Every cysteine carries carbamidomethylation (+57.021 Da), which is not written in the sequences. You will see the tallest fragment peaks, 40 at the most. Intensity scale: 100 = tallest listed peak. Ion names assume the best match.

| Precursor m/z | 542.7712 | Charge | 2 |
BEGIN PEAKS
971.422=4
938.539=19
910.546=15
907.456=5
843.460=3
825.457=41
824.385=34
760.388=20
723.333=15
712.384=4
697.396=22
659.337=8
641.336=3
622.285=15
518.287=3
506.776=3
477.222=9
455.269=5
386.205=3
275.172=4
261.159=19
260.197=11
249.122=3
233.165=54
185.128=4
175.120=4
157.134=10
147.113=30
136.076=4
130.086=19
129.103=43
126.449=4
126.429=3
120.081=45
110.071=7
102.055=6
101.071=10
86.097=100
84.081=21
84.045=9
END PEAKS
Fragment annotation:
147.113 → y1
275.172 → y2
622.285 → y5
723.333 → y6
824.385 → y7
261.159 → b2
129.103 → y1-H2O
130.086 → y1-NH3
386.205 → y3-H2O
659.337 → y6-CH4SO
760.388 → y7-CH4SO
907.456 → y8-CH4SO
477.222 → y8-H2O++
233.165 → a2
249.122 → int. FT
84.045 → immonium E-H2O
84.081 → immonium K-NH3
86.097 → immonium L/I
101.071 → immonium Q
102.055 → immonium E
120.081 → immonium F
Candidates, best first:
#1 IFTTAM(+15.99)EQK [high, 99%]
Mods: oxidation on M6
Chemical formula: C47H77N11O16S
Calculated monoisotopic mass: 1083.5270 Da
Explained intensity: 74%
Backbone bonds with an ion: 5 of 8
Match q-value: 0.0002
From protein: RNA helicase (SMACR_07645, A0A8S8ZWU4)
Protein positions: 1469-1477
Measured neutral mass: 1083.528 Da
Stretches of unproven order: I1-F2, A5-E7
Another precursor seems to contribute: LANRIEQLK, charge 2, m/z 542.83; its peaks: b2 185.128, y2 260.197, b4 455.269, b6 697.396, b7 825.457, b8 938.539

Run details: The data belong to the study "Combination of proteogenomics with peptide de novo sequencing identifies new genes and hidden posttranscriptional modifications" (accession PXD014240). The material is from Sordaria macrospora. The sample: strain: R19027 (wild type); genotype: wild type; genome: PRJNA391581; material: mycelium; time: 7 days; medium: BMM liquid medium; method: trypsin digestion, pH 8. Protease for the digest: trypsin.